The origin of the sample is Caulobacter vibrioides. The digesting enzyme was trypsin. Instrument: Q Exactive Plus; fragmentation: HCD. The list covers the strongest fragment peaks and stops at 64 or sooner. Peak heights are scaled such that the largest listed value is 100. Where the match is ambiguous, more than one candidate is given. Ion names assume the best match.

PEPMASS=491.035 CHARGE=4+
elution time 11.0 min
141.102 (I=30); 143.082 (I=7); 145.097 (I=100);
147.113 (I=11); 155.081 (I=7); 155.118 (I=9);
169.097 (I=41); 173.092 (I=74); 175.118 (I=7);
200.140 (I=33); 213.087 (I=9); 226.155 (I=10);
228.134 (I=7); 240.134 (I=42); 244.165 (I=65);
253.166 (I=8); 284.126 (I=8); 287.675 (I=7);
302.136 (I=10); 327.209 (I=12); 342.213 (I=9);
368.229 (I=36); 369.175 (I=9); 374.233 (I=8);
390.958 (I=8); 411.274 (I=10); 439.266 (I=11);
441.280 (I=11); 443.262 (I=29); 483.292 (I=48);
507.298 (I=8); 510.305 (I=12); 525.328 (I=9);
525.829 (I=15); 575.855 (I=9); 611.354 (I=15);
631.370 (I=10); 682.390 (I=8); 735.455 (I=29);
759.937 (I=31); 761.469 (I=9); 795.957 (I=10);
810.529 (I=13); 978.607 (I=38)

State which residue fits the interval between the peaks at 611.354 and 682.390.
They sit 71.036 apart, and that matches alanine (A) (residue mass 71.037).

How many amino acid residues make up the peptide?
The peptide is 21 residues long.

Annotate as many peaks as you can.
145.097 a2
173.092 b2
244.165 y2
483.292 y5
240.134 internal APA
169.097 internal AP
978.607 y10
368.229 y4-H2O
200.140 internal AK
759.937 y16++
141.102 internal AP-CO
443.262 b5
611.354 b7
810.529 y8
147.113 y1
441.280 y9++
302.136 internal AET
226.155 y2-H2O
631.370 y13-H2O++
525.328 y11++
369.175 internal PAAE
342.213 internal AAKA
575.855 y12++
284.126 internal AET-H2O
682.390 b8
155.081 b2-H2O
143.082 internal AA

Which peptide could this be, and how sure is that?
TAAKAPAAETAPAAKKPAAPK
ID confidence: almost certain, 99%
Not ruled out: nothing close

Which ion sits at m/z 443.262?
The m/z 443.262 peak is b5, meaning the first 5 residues (TAAKA), charge 1+.

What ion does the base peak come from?
m/z: 145.097 | Ion: a2 | Description: the first 2 residues (TA), charge 1+, minus CO